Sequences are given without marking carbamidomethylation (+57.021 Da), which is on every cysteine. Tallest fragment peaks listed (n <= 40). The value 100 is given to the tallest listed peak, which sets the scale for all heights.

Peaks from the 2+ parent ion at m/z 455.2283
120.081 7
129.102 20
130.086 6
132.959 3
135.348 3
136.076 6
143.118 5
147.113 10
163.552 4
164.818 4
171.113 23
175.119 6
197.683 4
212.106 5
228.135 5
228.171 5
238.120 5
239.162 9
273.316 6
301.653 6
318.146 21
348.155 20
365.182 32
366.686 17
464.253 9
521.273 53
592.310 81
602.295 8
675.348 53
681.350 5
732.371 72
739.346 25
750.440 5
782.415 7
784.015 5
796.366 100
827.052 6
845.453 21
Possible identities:
1. LGM[Oxidation]AGVW[Dioxidation]K, probability 90%
Modifications: oxidation on M3 and dioxidation on W7
Theoretical neutral mass: 908.4426 Da
Bond coverage: 7 of 7
Protein match: Phosphate carrier protein, mitochondrial (LOC113492332, A0A7E5VBD8)
Neutral mass: 908.442 Da
Fragment matches: 129.102 -> y1-H2O, 130.086 -> y1-NH3, 143.118 -> a2, 147.113 -> y1, 171.113 -> b2, 228.135 -> internal-AGV, 318.146 -> b3, 348.155 -> y2-NH3, 365.182 -> y2, 464.253 -> y3, 521.273 -> y4, 592.310 -> y5, 675.348 -> y6-CH4SO, 732.371 -> y7-CH4SO, 739.346 -> y6, 796.366 -> y7

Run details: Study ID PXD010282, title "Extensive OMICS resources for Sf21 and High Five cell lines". Species in the dataset: Spodoptera frugiperda and Trichoplusia ni. Recorded for this sample: strain: High Five; material: cells; extract: tryptic peptides, high pH reversed-phase prefractionated; method: MaxQuant Andromeda peak list, HCD FTMS. Proteins were digested with trypsin. Peaks come from MaxQuant's processed lists, in which most multiply charged fragments are given as 1+.